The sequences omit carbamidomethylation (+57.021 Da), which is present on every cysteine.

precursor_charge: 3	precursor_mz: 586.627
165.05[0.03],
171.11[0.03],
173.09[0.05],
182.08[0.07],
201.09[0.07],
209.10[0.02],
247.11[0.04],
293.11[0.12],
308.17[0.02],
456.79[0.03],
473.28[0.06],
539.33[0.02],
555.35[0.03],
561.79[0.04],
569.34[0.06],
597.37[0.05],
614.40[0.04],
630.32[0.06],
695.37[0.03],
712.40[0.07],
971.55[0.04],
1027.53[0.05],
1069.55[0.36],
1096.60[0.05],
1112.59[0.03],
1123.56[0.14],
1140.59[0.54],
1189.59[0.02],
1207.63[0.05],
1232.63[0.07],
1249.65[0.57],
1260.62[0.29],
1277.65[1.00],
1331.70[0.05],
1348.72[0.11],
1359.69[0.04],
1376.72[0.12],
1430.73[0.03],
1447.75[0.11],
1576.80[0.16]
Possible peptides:
- RRQRDELDAHVAEY 99%
Formula: C73H116N26O25; Share of listed intensity explained: 87%; Cleavages seen: 8 of 13; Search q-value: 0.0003; Protein's organism: Caenorhabditis elegans; Observed mass: 1756.859 Da
Peaks accounted for: 171.11 -> int(VA); 173.09 -> int(AE-CO); 182.08 -> y1; 201.09 -> int(AE); 209.10 -> int(AH); 293.11 -> y2-H2O; 308.17 -> int(AHV); 561.79 -> b9-H2O++; 597.37 -> b4; 630.32 -> b10-H2O++; 695.37 -> b5-NH3; 712.40 -> b5; 1069.55 -> b8; 1112.59 -> a9; 1123.56 -> b9-NH3; 1140.59 -> b9; 1249.65 -> a10; 1260.62 -> b10-NH3; 1277.65 -> b10; 1348.72 -> a11; 1359.69 -> b11-NH3; 1376.72 -> b11; 1430.73 -> b12-NH3; 1447.75 -> b12; 1576.80 -> b13

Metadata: The sample was taken from Caenorhabditis elegans. Conditions of this sample: strain: syp-4::ha(ie29); gfp::cosa-1(meIs8); genotype: HA-tagged SYP-4, GFP-tagged COSA-1; material: meiotic nuclei from germline; time: young adult (48 hours after L1); medium: peptone-enriched nematode growth medium with E. coli OP50; treatment: bait: anti-HA antibody (SYP-4::HA); extract: anti-HA immunoprecipitation, in-gel digestion. Peptides were generated by digestion with chymotrypsin.